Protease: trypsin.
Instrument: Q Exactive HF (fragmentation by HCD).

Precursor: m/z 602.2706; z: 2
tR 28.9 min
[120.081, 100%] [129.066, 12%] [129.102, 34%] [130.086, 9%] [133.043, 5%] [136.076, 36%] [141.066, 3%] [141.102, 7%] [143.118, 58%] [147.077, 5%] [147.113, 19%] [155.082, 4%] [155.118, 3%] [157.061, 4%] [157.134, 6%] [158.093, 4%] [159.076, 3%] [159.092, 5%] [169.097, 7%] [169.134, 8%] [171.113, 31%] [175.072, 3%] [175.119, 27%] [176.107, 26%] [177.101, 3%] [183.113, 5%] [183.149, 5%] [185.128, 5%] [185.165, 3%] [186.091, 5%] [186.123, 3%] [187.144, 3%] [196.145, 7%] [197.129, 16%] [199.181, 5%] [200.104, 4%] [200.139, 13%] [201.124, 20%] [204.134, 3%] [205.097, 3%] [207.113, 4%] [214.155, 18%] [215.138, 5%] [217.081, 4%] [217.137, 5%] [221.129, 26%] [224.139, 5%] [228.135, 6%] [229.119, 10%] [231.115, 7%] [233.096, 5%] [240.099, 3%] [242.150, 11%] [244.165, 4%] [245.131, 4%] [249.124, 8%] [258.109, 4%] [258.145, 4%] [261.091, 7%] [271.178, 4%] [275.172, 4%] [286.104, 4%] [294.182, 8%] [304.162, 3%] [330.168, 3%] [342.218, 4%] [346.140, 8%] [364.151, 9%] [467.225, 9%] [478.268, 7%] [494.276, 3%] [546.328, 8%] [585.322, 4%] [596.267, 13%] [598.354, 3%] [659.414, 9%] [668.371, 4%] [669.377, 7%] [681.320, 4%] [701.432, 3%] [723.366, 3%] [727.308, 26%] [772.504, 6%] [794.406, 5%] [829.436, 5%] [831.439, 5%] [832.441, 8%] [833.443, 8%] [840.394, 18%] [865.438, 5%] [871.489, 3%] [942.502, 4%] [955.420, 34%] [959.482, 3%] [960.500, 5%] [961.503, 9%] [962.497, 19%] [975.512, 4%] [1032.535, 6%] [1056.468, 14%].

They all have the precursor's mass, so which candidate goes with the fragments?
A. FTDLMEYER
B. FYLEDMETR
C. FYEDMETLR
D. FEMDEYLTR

Choice A, FTDLMEYER. Per candidate, the matched b and y ions number 10 for A, 2 for B, 2 for C and 2 for D.

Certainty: 0.99
Peak annotations: 120.081 = immonium F; 136.076 = immonium Y; 158.093 = y(1)-NH3; 175.119 = y(1); 221.129 = a(2); 231.115 = b(2)-H2O; 249.124 = b(2); 304.162 = y(2); 330.168 = int(TDL); 346.140 = b(3)-H2O; 364.151 = b(3); 467.225 = y(3); 596.267 = y(4); 727.308 = y(5); 840.394 = y(6); 955.420 = y(7); 1056.468 = y(8)